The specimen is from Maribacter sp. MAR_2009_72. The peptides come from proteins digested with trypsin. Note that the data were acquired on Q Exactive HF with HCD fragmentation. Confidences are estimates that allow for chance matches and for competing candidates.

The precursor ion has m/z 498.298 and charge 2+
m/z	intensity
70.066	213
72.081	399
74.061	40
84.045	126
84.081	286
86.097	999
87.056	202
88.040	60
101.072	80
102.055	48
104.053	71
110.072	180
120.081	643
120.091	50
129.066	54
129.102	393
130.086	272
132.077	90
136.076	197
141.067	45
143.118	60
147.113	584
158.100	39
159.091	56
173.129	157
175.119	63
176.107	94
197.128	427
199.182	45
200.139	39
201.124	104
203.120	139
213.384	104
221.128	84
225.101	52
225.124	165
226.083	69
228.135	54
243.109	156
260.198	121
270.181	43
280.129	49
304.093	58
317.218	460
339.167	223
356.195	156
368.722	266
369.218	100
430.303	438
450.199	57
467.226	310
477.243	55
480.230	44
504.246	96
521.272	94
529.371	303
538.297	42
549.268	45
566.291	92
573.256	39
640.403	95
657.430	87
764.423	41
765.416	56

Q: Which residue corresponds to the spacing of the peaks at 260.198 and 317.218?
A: The gap amounts to 57.020; the matching residue is glycine (G) at residue mass 57.021.

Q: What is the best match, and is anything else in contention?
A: (-17.03)-QLNQVLGIK
Match probability: 99%

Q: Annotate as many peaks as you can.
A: y1 = 147.113, y2 = 260.198, y3 = 317.218, y4 = 430.303, y5 = 529.371, y6 = 657.430, b2 = 225.124, b3 = 339.167, b4 = 467.226, b5 = 566.291, y1-H2O = 129.102, y1-NH3 = 130.086, y6-NH3 = 640.403, b4-NH3 = 450.199, b5-NH3 = 549.268, a1 = 84.045, a2 = 197.128, a5 = 538.297, internal LN-CO = 200.139, internal LN = 228.135, internal NQ = 243.109, internal VLG = 270.181, internal LNQ = 356.195, imm V = 72.081, imm K-NH3 = 84.081, imm L/I = 86.097, imm N = 87.056, imm Q = 101.072

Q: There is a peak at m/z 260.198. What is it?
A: The signal at m/z 260.198 is annotated y2: the last 2 residues (IK), charge 1+.

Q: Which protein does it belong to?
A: Outer membrane protein insertion porin family (SAMN05192545_2731, A0ABY0URW8, Maribacter dokdonensis), residues 299 to 307 (other genes whose proteins hold it: 1).

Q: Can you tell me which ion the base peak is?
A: What appears at m/z 86.097 is imm L/I, namely the immonium ion of leucine or isoleucine.